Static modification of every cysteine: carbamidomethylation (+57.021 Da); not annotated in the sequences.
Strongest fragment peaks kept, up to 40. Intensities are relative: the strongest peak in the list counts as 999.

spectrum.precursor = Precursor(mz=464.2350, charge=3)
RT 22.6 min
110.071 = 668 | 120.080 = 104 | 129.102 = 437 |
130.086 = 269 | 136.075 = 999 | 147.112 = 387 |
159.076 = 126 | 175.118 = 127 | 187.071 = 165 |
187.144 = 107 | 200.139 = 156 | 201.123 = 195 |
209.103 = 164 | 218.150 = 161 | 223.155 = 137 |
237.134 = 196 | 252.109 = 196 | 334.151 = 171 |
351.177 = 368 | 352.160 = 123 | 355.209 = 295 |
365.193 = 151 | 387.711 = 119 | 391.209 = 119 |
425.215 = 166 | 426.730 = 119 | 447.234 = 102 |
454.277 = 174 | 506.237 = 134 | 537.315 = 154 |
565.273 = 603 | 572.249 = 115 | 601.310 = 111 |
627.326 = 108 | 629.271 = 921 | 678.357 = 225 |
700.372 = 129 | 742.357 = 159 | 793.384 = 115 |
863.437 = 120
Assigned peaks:
- y1+ +K, 147.11
- y2+ +A, 218.15
- y3+ +H, 355.21
- y4+ +V, 454.28
- y5+ +M(ox), 601.31
- b3+ +VNH, 351.18
- b5+ +IY, 627.33
- y1-H2O+, 129.10
- y1-NH3+, 130.09
- y2-H2O+, 200.14
- y2-NH3+, 201.12
- y5-CH4SO+, 537.32
- y7-CH4SO+, 863.44
- b3-NH3+, 334.15
- b4-NH3+, 447.23
- int HA, 209.10
- int VH, 237.13
- int NH, 252.11
- int NHI, 365.19
- imm(H), 110.07
- imm(Y), 136.08
Peptide: VNHIYYM(ox)VHAK (0.99)
Modifications: oxidation on M7
Precursor mass error: -2.3 ppm
Share of listed intensity explained: 59%
Bonds covered: 7 of 10
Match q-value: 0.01
Measured neutral mass: 1389.683 Da
Residues the ladder does not order: V1-H3, I4-Y5
Probable second peptide in the scan: ADIGM(ox)SYR/2 at m/z 464.71, with y1+ 175.12, b2+ 187.07, y3+ 425.22, y4+ 572.25, y5+ 629.27, y6+ 742.36

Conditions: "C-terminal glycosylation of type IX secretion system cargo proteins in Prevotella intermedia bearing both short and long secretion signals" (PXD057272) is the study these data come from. Sampled organism(s): Prevotella intermedia ATCC 25611 = DSM 20706. The sample: strain: ATCC 25611; medium: brain-heart infusion and tryptic soy broth with hemin, vitamin K and cysteine; time: 24 h growth. Protease: trypsin. Acquired on Orbitrap Fusion Lumos.